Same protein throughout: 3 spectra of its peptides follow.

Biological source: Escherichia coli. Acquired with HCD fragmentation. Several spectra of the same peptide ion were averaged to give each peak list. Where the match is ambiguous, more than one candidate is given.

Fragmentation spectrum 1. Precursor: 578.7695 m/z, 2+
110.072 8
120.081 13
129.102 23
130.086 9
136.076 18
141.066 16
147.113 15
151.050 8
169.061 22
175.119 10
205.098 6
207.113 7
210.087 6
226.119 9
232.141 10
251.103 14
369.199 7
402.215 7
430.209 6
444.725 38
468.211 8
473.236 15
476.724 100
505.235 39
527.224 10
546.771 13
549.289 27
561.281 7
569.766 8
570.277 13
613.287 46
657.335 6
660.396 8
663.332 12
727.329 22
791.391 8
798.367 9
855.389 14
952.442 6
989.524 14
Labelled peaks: {"110.07": "imm(H)", "120.08": "imm(F)", "175.12": "y1", "205.10": "b2", "226.12": "internal PGA", "232.14": "y2", "369.20": "y3", "402.22": "a5", "430.21": "b5", "444.73": "y9-CH4SO++", "468.21": "y9-NH3++", "473.24": "y10-CH4SO++", "476.72": "y9++", "505.24": "y10++", "527.22": "b6-NH3", "546.77": "prec-CH4SO++", "549.29": "y5-CH4SO", "569.77": "prec-H2O++", "613.29": "y5", "663.33": "y6-CH4SO", "727.33": "y6", "791.39": "y8-CH4SO", "798.37": "y7", "855.39": "y8", "952.44": "y9"}
Match: FGPGANPM(ox)HGR (prob. 0.99)

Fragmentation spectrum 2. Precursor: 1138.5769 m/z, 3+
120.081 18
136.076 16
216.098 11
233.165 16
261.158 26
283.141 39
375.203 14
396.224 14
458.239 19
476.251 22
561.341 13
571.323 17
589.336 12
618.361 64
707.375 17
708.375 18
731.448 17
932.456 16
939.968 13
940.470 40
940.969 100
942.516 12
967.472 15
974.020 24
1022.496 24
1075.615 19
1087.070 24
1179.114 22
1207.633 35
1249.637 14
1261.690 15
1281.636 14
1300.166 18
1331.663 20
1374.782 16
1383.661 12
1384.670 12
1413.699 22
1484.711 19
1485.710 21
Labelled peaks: {"120.08": "imm(F)", "136.08": "imm(Y)", "216.10": "internal NT", "233.17": "a2", "261.16": "b2", "375.20": "b3", "458.24": "b4-H2O", "476.25": "b4", "561.34": "a5", "571.32": "b5-H2O", "589.34": "b5", "618.36": "y5", "731.45": "y6", "974.02": "y16++", "1075.62": "y9", "1087.07": "y18++", "1179.11": "y20++", "1207.63": "y21++", "1261.69": "y10", "1331.66": "y23++", "1374.78": "y11"}
Match: FLNTLYTM(ox)GPSPEPNM(ox)TILWSEKLPLNFK (prob. 0.99)

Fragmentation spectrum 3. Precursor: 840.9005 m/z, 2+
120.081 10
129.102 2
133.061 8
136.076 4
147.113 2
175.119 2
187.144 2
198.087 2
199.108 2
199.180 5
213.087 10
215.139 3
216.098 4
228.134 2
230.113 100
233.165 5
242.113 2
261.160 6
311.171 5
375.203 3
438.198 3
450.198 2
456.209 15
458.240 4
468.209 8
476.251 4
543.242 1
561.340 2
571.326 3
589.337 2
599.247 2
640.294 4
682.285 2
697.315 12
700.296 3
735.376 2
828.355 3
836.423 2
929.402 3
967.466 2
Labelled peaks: {"120.08": "imm(F)", "133.06": "y1", "136.08": "imm(Y)", "187.14": "internal TL-CO", "198.09": "internal NT-H2O", "213.09": "y2-NH3", "215.14": "internal TL", "216.10": "internal NT", "228.13": "internal LN", "230.11": "y2", "233.17": "a2", "242.11": "internal GPS", "261.16": "b2", "375.20": "b3", "438.20": "y4-H2O", "456.21": "y4", "458.24": "b4-H2O", "476.25": "b4", "543.24": "y5", "561.34": "a5", "571.33": "b5-H2O", "589.34": "b5", "640.29": "y6", "697.32": "y7", "735.38": "b6-NH3", "828.36": "y8", "836.42": "b7-NH3", "929.40": "y9", "967.47": "b8-NH3"}
Match: FLNTLYTMGPSPEPN (prob. 0.99)

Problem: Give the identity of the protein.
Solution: Formate acetyltransferase 1 (pflB, P09373).

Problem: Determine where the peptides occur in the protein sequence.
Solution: FLNTLYTMGPSPEPN (357-371), FLNTLYTMGPSPEPNMTILWSEKLPLNFK (357-385), FGPGANPMHGR (630-640).

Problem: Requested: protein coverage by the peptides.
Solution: Coverage by residue: 40 of 760 (5%).